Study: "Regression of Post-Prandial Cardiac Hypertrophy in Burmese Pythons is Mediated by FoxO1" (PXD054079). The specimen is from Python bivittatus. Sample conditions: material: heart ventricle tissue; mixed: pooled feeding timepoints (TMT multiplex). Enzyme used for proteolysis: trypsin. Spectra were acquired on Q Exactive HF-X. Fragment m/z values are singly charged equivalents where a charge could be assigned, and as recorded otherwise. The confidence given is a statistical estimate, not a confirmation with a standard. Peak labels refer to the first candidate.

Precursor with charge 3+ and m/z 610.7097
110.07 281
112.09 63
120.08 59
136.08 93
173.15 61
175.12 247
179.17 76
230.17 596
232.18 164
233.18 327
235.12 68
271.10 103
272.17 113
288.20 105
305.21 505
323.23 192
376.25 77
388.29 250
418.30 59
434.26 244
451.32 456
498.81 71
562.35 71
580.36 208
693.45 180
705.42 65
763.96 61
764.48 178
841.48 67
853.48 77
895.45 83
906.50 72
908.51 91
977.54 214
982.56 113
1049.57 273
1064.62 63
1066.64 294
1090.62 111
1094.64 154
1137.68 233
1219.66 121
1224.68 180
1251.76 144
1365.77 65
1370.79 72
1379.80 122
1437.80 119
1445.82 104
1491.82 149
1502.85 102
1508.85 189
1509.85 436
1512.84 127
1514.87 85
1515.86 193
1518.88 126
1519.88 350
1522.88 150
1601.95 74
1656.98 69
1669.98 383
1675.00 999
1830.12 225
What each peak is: tag ion 305.21, b1 434.26, y1 451.32, y2-H2O 562.35, y2 580.36, y3 693.45, y4 764.48, b4 1066.64, b5 1137.68, b7 1379.80, prec 1830.12
Leading candidate: (+304.21)-EK(+304.21)EAALEK(+304.21)
Certainty: almost certain
Other possibilities: none close
Modified residues: a TMTpro tag on the N-terminus, a TMTpro tag on K2 and a TMTpro tag on K8; Theoretical neutral mass: 1829.1080 Da; Error: -0.4 ppm; Matched intensity: 24%; Bond coverage: 5 of 7; Organism: Python bivittatus; Measured neutral mass: 1829.107 Da